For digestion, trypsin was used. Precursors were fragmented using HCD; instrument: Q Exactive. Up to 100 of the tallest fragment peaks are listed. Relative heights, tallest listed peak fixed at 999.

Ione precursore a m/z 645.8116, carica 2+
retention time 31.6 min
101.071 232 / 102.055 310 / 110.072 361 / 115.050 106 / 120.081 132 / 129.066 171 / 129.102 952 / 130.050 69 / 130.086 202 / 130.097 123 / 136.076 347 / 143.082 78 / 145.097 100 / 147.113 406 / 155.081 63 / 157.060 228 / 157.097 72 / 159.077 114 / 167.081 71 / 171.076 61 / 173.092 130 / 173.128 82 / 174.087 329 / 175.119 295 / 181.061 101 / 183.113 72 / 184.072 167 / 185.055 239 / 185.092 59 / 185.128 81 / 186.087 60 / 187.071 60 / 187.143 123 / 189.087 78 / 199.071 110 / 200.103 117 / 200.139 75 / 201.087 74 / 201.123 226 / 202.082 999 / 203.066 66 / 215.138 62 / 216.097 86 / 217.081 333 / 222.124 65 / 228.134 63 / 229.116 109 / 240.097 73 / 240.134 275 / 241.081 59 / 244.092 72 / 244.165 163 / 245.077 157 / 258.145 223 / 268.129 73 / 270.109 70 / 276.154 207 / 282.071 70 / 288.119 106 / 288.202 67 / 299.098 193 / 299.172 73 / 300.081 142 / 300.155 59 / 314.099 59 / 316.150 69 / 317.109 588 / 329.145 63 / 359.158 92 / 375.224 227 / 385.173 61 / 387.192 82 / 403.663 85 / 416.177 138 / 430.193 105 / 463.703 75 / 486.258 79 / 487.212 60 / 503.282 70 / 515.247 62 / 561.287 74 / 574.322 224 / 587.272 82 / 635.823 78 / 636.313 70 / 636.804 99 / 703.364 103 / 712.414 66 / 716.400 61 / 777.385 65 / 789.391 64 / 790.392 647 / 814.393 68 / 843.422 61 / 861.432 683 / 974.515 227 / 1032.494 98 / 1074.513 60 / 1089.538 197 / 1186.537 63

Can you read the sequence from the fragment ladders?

Converting the precursor at m/z 645.8116 (2+) to neutral mass gives 1289.609 Da.

Stepping through the y ions from the C-terminus, beginning from water plus a proton (19.018):
y1 147.113: +128.095 = K
y2 276.154: +129.041 = E
y3 375.224: +99.070 = V
y4 503.282: +128.058 = Q
y5 574.322: +71.040 = A
y6 703.364: +129.042 = E
y7 790.392: +87.028 = S
y8 861.432: +71.040 = A
y9 974.515: +113.083 = L/I
y10 1089.538: +115.023 = D
Delta (MH+ - last y): 201.08 = maybe N + S; order not shown

b ions read from the N-terminal end; the starting point is a proton (1.007):
b2 202.082: +201.075 = maybe N + S; order not shown
b3 317.109: +115.027 = D
b4 430.193: +113.084 = L/I

From these steps alone: {201.075}DLASEAQVEK. L is written for L/I.

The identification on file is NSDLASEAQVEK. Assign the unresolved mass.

The gap of 201.075 is NS, calculated 201.075.
The peptide's calculated mass is 1289.610 Da.

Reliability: near certain, 99%
Explained peaks: 202.08 = b2 | 129.10 = y1-H2O | 861.43 = y8 | 790.39 = y7 | 317.11 = b3 | 147.11 = y1 | 217.08 = internal SE | 174.09 = a2 | 102.06 = E immonium | 185.06 = b2-NH3 | 101.07 = Q immonium | 375.22 = y3 | 974.52 = y9 | 201.12 = internal DL-CO | 574.32 = y5 | 258.15 = y2-H2O | 276.15 = y2 | 130.09 = y1-NH3 | 1089.54 = y10 | 299.10 = b3-H2O | 184.07 = b2-H2O | 300.08 = b3-NH3 | 416.18 = internal SEAQ | 173.09 = internal EA-CO | 200.10 = internal AQ | 159.08 = internal AS | 199.07 = internal SE-H2O | 229.12 = internal DL | 288.12 = internal ASE | 430.19 = b4 | 703.36 = y6 | 636.80 = prec-H2O++ | 359.16 = internal ASEA | 185.13 = internal LA | 486.26 = y4-NH3 | 189.09 = internal SE-CO | 200.14 = internal QV-CO | 201.09 = internal EA | 299.17 = internal AQV | 270.11 = internal ASE-H2O | 503.28 = y4 | 316.15 = internal SDL | 203.07 = internal SD | 228.13 = internal QV | 329.15 = internal EAQ | 843.42 = y8-H2O | 300.16 = internal DLA